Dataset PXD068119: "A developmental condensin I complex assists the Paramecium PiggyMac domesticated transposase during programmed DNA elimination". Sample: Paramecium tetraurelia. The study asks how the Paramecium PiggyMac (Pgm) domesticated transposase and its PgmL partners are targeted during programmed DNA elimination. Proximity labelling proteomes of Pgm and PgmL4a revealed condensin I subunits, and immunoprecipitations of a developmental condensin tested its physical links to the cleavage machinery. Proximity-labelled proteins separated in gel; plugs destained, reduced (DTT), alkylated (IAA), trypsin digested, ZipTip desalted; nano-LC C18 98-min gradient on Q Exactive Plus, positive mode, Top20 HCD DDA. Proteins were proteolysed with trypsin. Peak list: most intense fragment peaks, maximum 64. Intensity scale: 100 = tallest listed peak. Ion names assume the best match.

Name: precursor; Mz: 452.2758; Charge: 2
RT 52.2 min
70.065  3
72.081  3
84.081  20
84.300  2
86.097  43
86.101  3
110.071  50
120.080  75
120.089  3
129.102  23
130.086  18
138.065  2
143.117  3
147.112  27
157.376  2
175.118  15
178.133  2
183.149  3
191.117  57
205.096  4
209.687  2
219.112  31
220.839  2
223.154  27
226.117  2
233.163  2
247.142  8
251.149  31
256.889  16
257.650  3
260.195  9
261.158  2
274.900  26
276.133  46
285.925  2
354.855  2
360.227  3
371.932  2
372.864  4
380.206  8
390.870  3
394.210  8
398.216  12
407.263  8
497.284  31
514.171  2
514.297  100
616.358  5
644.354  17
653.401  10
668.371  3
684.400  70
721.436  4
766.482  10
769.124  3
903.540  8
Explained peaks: y1 = 147.112; y2 = 260.195; y3 = 407.263; y5 = 653.401; y6 = 766.482; b2 = 251.149; b3 = 398.216; b4 = 497.284; b5 = 644.354; y1-18 = 129.102; y1-17 = 130.086; b3-18 = 380.206; a2 = 223.154; a5 = 616.358; precursor = 903.540; internal-LF-28 = 233.163; internal-FV = 247.142; internal-LF = 261.158; internal-LFV = 360.227; internal-FVF = 394.210; immonium V = 72.081; immonium K-17 = 84.081; immonium L/I = 86.097; immonium H = 110.071; immonium F = 120.080
Rank 1: HLFVFLK
Probability correct: 0.98
Mods: none
Error: -0.8 ppm
Backbone bonds with an ion: 6 of 6
Source protein: Chromosome undetermined scaffold_14, whole genome shotgun sequence (GSPATT00005980001, A0C010)
Position in protein: 78-84
Protein's organism: Paramecium tetraurelia
Order not fixed by the main ion series: none